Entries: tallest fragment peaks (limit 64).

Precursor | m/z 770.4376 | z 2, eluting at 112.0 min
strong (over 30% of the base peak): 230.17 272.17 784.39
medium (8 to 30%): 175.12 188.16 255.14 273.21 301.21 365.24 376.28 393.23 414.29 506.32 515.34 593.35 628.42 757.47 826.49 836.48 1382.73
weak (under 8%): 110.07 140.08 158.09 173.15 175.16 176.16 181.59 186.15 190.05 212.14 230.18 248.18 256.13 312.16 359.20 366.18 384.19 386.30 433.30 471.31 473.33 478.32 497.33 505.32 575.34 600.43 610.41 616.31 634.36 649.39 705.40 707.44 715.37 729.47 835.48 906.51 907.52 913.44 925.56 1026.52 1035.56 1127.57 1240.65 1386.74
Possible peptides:
1. (+229.16)-YLSLEAEEK(+229.16) (0.99)
Mods: a TMT 6/10/11-plex tag on the N-terminus and a TMT 6/10/11-plex tag on K9 | Chemical formula: C64[13C]8H116N12[15N]2O22 | Calculated mass: 1538.8598 Da | Intensity explained: 33% | Bonds covered: 7 of 8 | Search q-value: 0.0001 | Precursor neutral mass: 1538.861 Da | Residues the ladder does not order: L4-E5
Fragment ions: intact tag at 230.17; a1 at 365.24; y1 at 376.28; b1 at 393.23; a2 at 478.32; y2 at 505.32; b2 at 506.32; b3-H2O at 575.34; b3 at 593.35; y3 at 634.36; y4 at 705.40; b5 at 835.48; b6 at 906.51; b7 at 1035.56

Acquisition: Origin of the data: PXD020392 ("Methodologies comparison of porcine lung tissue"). Organism: Sus scrofa domesticus. Sample details: material: lung tissue; tmt mix: control and hydrogen sulfide inhalation lung samples; fraction: fraction 4. For digestion, trypsin was used. Instrument: Orbitrap Fusion Lumos (fragmentation by HCD).